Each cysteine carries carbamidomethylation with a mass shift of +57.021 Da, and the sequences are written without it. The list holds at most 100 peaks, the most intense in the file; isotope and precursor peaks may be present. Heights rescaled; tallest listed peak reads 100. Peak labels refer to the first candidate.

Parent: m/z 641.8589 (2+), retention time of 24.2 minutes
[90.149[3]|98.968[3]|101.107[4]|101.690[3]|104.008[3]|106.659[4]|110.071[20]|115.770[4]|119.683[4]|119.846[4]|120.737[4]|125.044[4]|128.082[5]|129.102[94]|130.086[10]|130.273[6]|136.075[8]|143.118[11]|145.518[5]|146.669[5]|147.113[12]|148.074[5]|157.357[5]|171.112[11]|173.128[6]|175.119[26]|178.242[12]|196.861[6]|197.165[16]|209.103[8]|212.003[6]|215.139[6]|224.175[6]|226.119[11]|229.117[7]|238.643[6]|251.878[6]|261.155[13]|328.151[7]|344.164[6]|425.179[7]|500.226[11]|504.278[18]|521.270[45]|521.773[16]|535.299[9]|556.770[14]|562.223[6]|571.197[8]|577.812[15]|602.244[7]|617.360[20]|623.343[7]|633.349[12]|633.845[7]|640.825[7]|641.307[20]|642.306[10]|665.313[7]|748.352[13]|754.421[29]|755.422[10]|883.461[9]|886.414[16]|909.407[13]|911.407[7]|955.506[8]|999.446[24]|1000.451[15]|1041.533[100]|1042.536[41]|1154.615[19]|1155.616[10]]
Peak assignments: a1 101.107 | imm H 110.071 | y1 175.119 | b2-H2O 224.175 | int. SAEH 425.179 | y4 504.278 | y9^2+ 521.270 | y9^2+ 13C 521.773 | y10^2+ 577.812 | y5 617.360 | precursor-NH3^2+ 633.349 | precursor-NH3^2+ 13C 633.845 | y6 754.421 | y6 13C 755.422 | y7 883.461 | y9 1041.533 | y9 13C 1042.536 | y10 1154.615 | y10 13C 1155.616
Top candidate: KISAEHLSIER
Posterior probability: 0.99
PTMs: none
Formula: C55H95N17O18
Monoisotopic mass: 1281.7041 Da
Precursor mass error: -0.7 ppm
Explained intensity: 44%
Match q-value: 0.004
Measured neutral mass: 1281.703 Da
Peptide ends: one end was not made by the enzyme
Order not shown by the fragments: S3-A4, S8-E10

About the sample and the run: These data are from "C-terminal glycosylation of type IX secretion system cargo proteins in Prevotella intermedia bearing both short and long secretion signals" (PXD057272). Species: Prevotella intermedia ATCC 25611 = DSM 20706. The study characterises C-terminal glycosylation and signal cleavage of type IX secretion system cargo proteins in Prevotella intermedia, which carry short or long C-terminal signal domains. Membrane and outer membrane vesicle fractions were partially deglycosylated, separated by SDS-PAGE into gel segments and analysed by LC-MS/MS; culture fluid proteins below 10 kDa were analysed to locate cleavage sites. Proteins were proteolysed with trypsin. MS used: Orbitrap Fusion Lumos.